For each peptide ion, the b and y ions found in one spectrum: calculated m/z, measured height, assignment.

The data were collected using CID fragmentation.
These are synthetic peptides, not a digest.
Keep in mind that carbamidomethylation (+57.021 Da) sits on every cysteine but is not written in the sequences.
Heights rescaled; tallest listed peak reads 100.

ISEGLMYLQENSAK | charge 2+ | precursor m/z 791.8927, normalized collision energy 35
(305.182 6) y3, (330.166 2) b3, (387.187 12) b4, (419.225 14) y4, (476.740 1) y8(2+), (500.271 26) b5
(548.267 34) y5, (598.803 1) y10(2+), (627.313 13) y11(2+), (631.312 17) b6, (676.326 52) y6, (691.835 22) y12(2+)
(735.351 21) y13(2+), (907.459 18) b8, (952.473 100) y8, (1035.518 16) b9, (1083.514 85) y9, (1164.561 15) b10
(1196.598 14) y10, (1253.620 18) y11, (1278.604 8) b11, (1365.635 5) b12, (1382.662 3) y12, (1436.673 7) b13

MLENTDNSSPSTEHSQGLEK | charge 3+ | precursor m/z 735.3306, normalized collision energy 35
(245.132 7) b2, (374.174 6) b3, (399.709 1) y7(2+), (488.217 3) b4, (514.754 1) y9(2+), (589.265 4) b5
(606.796 20) y11(2+), (650.312 11) y12(2+), (661.352 3) y6, (693.828 14) y13(2+), (704.292 4) b6, (750.850 16) y14(2+)
(798.410 3) y7, (808.363 37) y15(2+), (858.887 29) y16(2+), (905.367 1) b8, (908.376 1) b17(2+), (915.909 62) y17(2+)
(927.453 1) y8, (980.430 100) y18(2+), (1028.501 6) y9, (1029.439 2) b19(2+), (1036.972 14) y19(2+), (1212.585 4) y11
(1299.618 1) y12

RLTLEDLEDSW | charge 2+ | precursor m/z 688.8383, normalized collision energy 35
(205.097 25) y1, (270.192 3) b2, (292.129 25) y2, (371.240 7) b3, (407.156 11) y3, (421.243 2) b7(2+)
(484.324 12) b4, (485.764 9) b8(2+), (536.199 18) y4, (543.277 11) b9(2+), (586.793 100) b10(2+), (613.367 24) b5
(649.283 18) y5, (728.394 8) b6, (764.310 7) y6, (841.478 33) b7, (893.352 5) y7, (970.520 46) b8
(1006.436 5) y8, (1085.547 43) b9, (1107.484 2) y9, (1172.579 66) b10

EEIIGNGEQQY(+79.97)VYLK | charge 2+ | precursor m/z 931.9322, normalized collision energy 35
(372.177 9) b3, (423.260 22) y3, (485.261 8) b4, (511.241 2) y7(2+), (522.329 13) y4, (542.282 7) b5
(575.763 1) y8(2+), (604.273 4) y9(2+), (656.325 6) b6, (661.295 8) y10(2+), (689.806 20) y11(2+), (713.346 9) b7
(746.348 97) y12(2+), (765.358 16) y5, (842.389 11) b8, (867.411 22) y14(2+), (893.417 30) y6, (970.448 9) b9
(1021.475 10) y7, (1098.506 4) b10, (1150.518 10) y8, (1207.539 56) y9, (1321.582 23) y10, (1341.536 6) b11
(1378.604 100) y11, (1440.604 16) b12, (1491.688 8) y12, (1603.668 3) b13, (1604.772 1) y13, (1716.752 8) b14

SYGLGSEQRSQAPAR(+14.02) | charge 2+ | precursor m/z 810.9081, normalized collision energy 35
(251.103 7) b2, (308.124 23) b3, (357.224 27) y3, (400.230 4) y7(2+), (421.208 4) b4, (428.262 19) y4
(464.260 88) y8(2+), (478.230 4) b5, (489.736 2) b9(2+), (528.781 21) y9(2+), (533.252 10) b10(2+), (556.320 20) y5
(565.262 5) b6, (572.297 7) y10(2+), (597.281 9) b11(2+), (600.808 5) y11(2+), (632.799 9) b12(2+), (643.352 60) y6
(657.350 9) y12(2+), (681.326 15) b13(2+), (685.860 50) y13(2+), (694.304 9) b7, (716.844 10) b14(2+), (767.392 49) y14(2+)
(799.453 5) y7, (822.363 4) b8, (927.512 10) y8, (978.464 24) b9, (1065.496 9) b10, (1143.587 6) y10
(1193.555 28) b11, (1200.608 3) y11, (1264.592 100) b12, (1313.692 4) y12, (1361.644 2) b13, (1432.682 57) b14

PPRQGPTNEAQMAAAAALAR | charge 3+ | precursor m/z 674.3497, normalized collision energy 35
(246.156 3) y2, (251.161 1) y5(2+), (268.651 1) b5(2+), (317.177 2) b6(2+), (351.214 10) b3, (357.716 2) y8(2+)
(359.240 7) y3, (367.701 4) b7(2+), (423.237 3) y9(2+), (424.722 23) b8(2+), (430.277 27) y4, (479.272 9) b4
(487.266 5) y10(2+), (489.244 39) b9(2+), (501.314 42) y5, (522.785 4) y11(2+), (524.762 46) b10(2+), (536.294 11) b5
(572.352 71) y6, (587.306 8) y12(2+), (588.791 62) b11(2+), (633.347 7) b6, (643.389 100) y7, (644.327 32) y13(2+)
(654.312 61) b12(2+), (689.830 27) b13(2+), (714.426 87) y8, (725.349 34) b14(2+), (734.394 6) b7, (743.378 6) y15(2+)
(760.867 28) b15(2+), (771.888 3) y16(2+), (796.386 17) b16(2+), (831.904 14) b17(2+), (835.918 2) y17(2+), (845.466 75) y9
(848.437 20) b8, (888.446 8) b18(2+), (913.968 5) y18(2+), (923.965 4) b19(2+), (962.495 23) y19(2+), (973.525 35) y10
(977.480 13) b9, (1044.562 15) y11, (1048.517 15) b10, (1173.604 5) y12, (1176.576 8) b11, (1287.647 2) y13

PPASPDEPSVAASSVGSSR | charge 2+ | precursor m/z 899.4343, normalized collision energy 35
(266.150 2) b3, (349.183 2) y3, (353.182 13) b4, (406.204 5) y4, (450.235 3) b5, (505.273 2) y5
(552.786 1) y12(2+), (565.262 40) b6, (592.305 5) y6, (679.337 9) y7, (694.304 21) b7, (723.347 10) y15(2+)
(750.374 11) y8, (766.863 4) y16(2+), (821.411 26) y9, (850.908 26) y18(2+), (878.389 3) b9, (920.480 4) y10
(977.457 5) b10, (1007.512 6) y11, (1048.495 3) b11, (1104.564 100) y12, (1119.532 3) b12, (1233.607 63) y13
(1348.634 6) y14, (1392.664 2) b15, (1445.687 48) y15, (1532.719 11) y16, (1603.756 6) y17, (1700.809 3) y18

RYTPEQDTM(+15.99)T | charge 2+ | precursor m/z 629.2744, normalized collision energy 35
(267.101 13) y2, (320.172 12) b2, (368.149 8) y3, (421.219 92) b3, (483.176 18) y4, (496.228 7) b8(2+)
(569.745 100) b9(2+), (611.234 55) y5, (647.315 25) b5, (775.373 33) b6, (837.329 73) y7, (890.400 12) b7
(938.377 8) y8, (991.448 30) b8, (1138.483 3) b9

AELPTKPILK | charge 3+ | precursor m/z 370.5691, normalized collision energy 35
(147.113 2) y1, (201.087 17) b2, (235.670 2) y4(2+), (314.171 4) b3, (320.687 4) b6(2+), (398.768 38) y7(2+)
(455.310 100) y8(2+), (470.334 5) y4, (482.297 3) b9(2+), (512.271 1) b5, (519.832 10) y9(2+), (598.429 2) y5
(699.476 1) y6